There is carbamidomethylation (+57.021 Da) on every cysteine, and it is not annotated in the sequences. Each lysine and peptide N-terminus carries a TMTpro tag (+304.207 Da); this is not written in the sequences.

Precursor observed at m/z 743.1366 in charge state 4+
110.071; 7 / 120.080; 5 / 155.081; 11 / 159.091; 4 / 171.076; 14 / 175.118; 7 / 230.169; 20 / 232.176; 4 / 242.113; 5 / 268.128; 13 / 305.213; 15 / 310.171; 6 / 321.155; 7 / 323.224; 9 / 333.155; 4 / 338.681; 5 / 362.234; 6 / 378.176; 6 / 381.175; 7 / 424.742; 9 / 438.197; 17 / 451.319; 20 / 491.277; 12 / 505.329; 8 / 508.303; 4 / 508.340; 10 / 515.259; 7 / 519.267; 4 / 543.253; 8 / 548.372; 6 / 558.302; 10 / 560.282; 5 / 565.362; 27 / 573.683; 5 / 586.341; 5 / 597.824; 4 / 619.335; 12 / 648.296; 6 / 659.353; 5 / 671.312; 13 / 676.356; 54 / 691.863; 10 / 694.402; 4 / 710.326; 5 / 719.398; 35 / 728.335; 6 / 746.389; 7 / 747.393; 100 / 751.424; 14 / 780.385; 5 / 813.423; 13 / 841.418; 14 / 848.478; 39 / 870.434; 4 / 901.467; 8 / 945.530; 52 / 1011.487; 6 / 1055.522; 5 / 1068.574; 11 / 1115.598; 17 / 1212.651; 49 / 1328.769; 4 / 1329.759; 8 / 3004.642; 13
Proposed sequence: GEQGAPGPSGFQGLP[+15.9949]GPP[+15.9949]GPPGEGGK
Confidence: more likely than not, 70%
Close rivals: none
Ions assigned: 747.393: b5; 676.356: b4; 945.530: y7; 1212.651: y10; 848.478: y6; 719.398: a5; 565.362: y3; 451.319: y1; 1115.598: y9; 438.197: int P[+15.9949]GPP[+15.9949]G; 305.213: cleaved tag; 171.076: int P[+15.9949]G; 751.424: y5; 268.128: int P[+15.9949]GP; 491.277: b2; 619.335: b3; 155.081: int PG; 558.302: y9(2+); 691.863: y12(2+); 508.340: y2; 424.742: y6(2+); 901.467: b7; 543.253: int PGPSGF; 381.175: int P[+15.9949]GPP[+15.9949]; 362.234: b1; 242.113: int GPS; 120.080: immonium F; 597.824: y10-18(2+); 694.402: y4; 333.155: int GFQ

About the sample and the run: The specimen is from Mus musculus. Sample conditions: material: chondrocytes; extract: total protein (unenriched); fraction: 11. Proteins were proteolysed with trypsin. Instrument used: Orbitrap Fusion Lumos.